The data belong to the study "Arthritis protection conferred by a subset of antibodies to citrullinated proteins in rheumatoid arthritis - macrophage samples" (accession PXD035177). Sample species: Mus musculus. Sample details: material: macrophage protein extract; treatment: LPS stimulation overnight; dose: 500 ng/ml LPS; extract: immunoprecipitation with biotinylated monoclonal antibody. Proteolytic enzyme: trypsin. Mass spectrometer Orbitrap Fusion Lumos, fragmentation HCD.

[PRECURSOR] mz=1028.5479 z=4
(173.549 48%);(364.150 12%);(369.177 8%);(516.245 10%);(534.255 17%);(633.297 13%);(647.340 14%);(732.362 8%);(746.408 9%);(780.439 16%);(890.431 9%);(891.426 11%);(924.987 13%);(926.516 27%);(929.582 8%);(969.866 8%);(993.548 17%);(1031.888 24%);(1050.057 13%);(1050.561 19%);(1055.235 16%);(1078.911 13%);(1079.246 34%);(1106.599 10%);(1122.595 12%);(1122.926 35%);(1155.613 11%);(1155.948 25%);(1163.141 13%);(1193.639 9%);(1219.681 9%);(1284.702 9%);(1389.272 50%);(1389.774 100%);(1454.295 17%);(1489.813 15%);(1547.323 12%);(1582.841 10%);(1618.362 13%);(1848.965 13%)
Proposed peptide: GISEFIVMAADAEPLEIILHLPLLC[+57.0215]EDKNVPYVFVR
Estimated confidence: 90%
Also possible: none in contention
Molecular formula: C190H300N44O53S2; Error: +1.2 ppm; Source protein: NHP2-like protein 1 (Snu13, Q9D0T1); Location: 49-84; Taxon: Mus musculus
Annotation: {"1389.774": "y23²⁺ M+1", "1389.272": "y23²⁺", "1122.926": "y29³⁺ M+1", "1079.246": "y28³⁺ M+1", "926.516": "y23³⁺", "1155.948": "y30³⁺ M+1", "1050.561": "y17²⁺ M+1", "534.255": "b5", "993.548": "y8", "1055.235": "y27³⁺", "780.439": "y6", "647.340": "b6", "1078.911": "y28³⁺", "1050.057": "y17²⁺", "924.987": "y15²⁺", "1163.141": "y19²⁺", "1848.965": "y15", "364.150": "int. SEF", "1122.595": "y29³⁺", "1155.613": "y30³⁺", "1106.599": "y18²⁺", "516.245": "b5-H2O", "1219.681": "y20²⁺", "1284.702": "b24-H2O²⁺", "746.408": "b7", "369.177": "b4-H2O"}